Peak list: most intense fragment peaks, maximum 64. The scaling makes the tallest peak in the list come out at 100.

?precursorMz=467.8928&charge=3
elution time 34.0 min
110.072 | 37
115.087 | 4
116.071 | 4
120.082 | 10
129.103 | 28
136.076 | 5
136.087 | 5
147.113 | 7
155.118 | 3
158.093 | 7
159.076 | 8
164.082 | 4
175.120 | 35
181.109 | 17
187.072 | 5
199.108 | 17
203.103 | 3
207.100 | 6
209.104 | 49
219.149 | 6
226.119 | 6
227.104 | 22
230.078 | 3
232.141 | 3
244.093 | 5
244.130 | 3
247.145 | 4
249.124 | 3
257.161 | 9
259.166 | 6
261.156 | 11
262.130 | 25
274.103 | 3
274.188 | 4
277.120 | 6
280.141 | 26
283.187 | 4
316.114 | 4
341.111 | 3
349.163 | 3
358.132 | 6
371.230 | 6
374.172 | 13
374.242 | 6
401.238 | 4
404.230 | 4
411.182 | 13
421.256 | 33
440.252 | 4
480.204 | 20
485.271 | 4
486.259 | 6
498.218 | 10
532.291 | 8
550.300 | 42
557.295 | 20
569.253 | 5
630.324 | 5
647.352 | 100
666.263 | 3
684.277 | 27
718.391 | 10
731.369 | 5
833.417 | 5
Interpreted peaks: [(110.072, "H immonium"), (120.082, "F immonium"), (158.093, "y1-NH3"), (159.076, "internal SA"), (175.120, "y1"), (181.109, "a2"), (187.072, "internal AD"), (199.108, "internal PE-CO"), (209.104, "b2"), (219.149, "internal FV-CO"), (227.104, "internal PE"), (247.145, "internal FV"), (249.124, "internal EF-CO"), (257.161, "y2-NH3"), (262.130, "b3-H2O"), (274.103, "internal SAD"), (274.188, "y2"), (277.120, "internal EF"), (280.141, "b3"), (374.172, "internal PEF"), (404.230, "y3-NH3"), (411.182, "b4"), (421.256, "y3"), (480.204, "b5-H2O"), (498.218, "b5"), (532.291, "y4-H2O"), (550.300, "y4"), (569.253, "b6"), (630.324, "y5-NH3"), (647.352, "y5"), (666.263, "b7-H2O"), (684.277, "b7"), (718.391, "y6"), (833.417, "y7")]
What it could be:
1) HAAMSADAPEFVR, 0.99
Modifications: none
Elemental formula: C60H92N18O19S
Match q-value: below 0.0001
Protein match: Pyruvate:ferredoxin (Flavodoxin) oxidoreductase (HMPREF9195_00206, A0AA87NRN2)
Measured neutral mass: 1400.657 Da
Order taken from the database: H1-A2
Apparently also in the isolation window: KLEDALNDQINK, charge 3, m/z 467.59; its peaks: y1 147.113, y2 261.156, b3 371.230, y3 374.242, b4 486.259, b5 557.295, y6 731.369

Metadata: Conditions of this sample: material: cell pellet. The protein sample was treated with trypsin for digestion. The mass spectrometer used for acquisition was Q Exactive.